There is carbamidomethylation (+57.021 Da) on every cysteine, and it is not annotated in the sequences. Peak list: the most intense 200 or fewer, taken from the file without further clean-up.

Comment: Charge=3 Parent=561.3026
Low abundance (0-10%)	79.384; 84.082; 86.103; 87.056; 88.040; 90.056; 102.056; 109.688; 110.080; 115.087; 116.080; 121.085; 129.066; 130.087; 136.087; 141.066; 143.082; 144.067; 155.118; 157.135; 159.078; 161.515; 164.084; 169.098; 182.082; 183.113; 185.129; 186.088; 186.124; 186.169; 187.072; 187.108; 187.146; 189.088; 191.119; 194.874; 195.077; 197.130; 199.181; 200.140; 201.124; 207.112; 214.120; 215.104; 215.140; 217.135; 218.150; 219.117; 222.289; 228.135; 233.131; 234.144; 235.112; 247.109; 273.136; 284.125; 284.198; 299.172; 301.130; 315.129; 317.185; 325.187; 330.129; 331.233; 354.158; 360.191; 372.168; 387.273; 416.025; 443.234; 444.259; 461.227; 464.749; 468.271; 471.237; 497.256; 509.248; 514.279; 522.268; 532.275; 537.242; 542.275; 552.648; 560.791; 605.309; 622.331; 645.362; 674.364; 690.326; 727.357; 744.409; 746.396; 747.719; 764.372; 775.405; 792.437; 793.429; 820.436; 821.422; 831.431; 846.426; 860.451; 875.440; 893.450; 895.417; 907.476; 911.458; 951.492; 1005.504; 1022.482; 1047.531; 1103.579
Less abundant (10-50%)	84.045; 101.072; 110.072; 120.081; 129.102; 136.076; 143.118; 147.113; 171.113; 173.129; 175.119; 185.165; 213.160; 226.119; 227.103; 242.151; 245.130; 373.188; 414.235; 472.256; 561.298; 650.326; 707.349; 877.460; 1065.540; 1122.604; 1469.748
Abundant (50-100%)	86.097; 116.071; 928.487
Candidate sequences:
- VIAVAYHPSNNELVR: 0.99
Modifications: none
Mass error: -5.2 ppm
Species: Sordaria macrospora
Neutral mass: 1680.886 Da
Order not shown by the fragments: V1-I2, A5-Y6, N10-E12, L13-V14
Peaks accounted for: 84.05 immonium E-H2O | 86.10 immonium L/I | 87.06 immonium N | 102.06 immonium E | 110.07 immonium H | 136.08 immonium Y | 175.12 y1 | 185.17 a2 | 186.17 a2 M+1 | 213.16 b2 | 242.15 int. AVA | 284.20 b3 | 372.17 int. AYH | 387.27 y3 | 464.75 y8(2+) | 471.24 int. VAYH | 650.33 y11(2+) | 744.41 y6 | 831.43 y7 | 911.46 y8-NH3 | 928.49 y8 | 1047.53 y9-H2O | 1065.54 y9 | 1469.75 y13

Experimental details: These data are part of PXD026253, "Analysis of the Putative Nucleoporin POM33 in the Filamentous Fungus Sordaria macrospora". Species: Sordaria macrospora. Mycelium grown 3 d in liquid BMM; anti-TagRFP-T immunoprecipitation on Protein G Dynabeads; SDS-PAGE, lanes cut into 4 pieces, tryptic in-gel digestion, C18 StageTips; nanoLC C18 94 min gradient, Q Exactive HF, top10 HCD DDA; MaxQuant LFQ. The protein sample was treated with trypsin for digestion. Acquired on Q Exactive HF. The peak lists were processed by MaxQuant, which moves fragments of known charge to their 1+ m/z.